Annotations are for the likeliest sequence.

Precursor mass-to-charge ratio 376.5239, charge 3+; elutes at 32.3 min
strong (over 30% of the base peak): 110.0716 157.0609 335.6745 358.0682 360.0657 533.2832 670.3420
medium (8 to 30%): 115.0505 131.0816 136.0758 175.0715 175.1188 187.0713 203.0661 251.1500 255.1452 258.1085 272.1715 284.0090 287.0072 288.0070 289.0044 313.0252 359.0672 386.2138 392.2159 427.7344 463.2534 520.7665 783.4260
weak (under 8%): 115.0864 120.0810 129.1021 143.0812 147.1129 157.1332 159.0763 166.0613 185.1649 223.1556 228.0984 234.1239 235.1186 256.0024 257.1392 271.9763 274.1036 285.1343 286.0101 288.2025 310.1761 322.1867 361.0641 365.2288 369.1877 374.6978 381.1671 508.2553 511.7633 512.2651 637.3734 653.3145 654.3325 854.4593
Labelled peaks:
ion	m/z
y1 +R	175.12
y2 +P	272.17
y3 +N	386.21
y4 +F	533.28
y5 +H	670.34
y5^2	335.67
y6 +L	783.43
y6^2	392.22
y7 +A	854.46
y7^2	427.73
y8^2 +A	463.25
y9^2 +D	520.77
b2 +SD	203.07
b3 +A	274.10
y2-NH3	255.15
y3-NH3	369.19
y5-NH3	653.31
y9-H2O^2	511.76
a2	175.07
internal AA-CO	115.09
internal AA	143.08
internal DA-CO	159.08
internal DA	187.07
internal LH-CO	223.16
internal LH	251.15
internal HF-CO	257.14
internal DAA	258.11
internal HF	285.13
internal ALH	322.19
internal LHFN	512.27
Imm-H	110.07
Imm-F	120.08
Best hit: SDAALHFNPR
Probability: 0.99
Formula: C49H74N16O15; Monoisotopic mass: 1126.5520 Da; Explained intensity: 63%; Bonds covered: 9 of 9; Protein match: Galectin-7 (LGALS7, P47929); Residues: 45-54; Species: Homo sapiens; Order taken from the database: none

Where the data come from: Species: Homo sapiens. How were the ions fragmented? By HCD.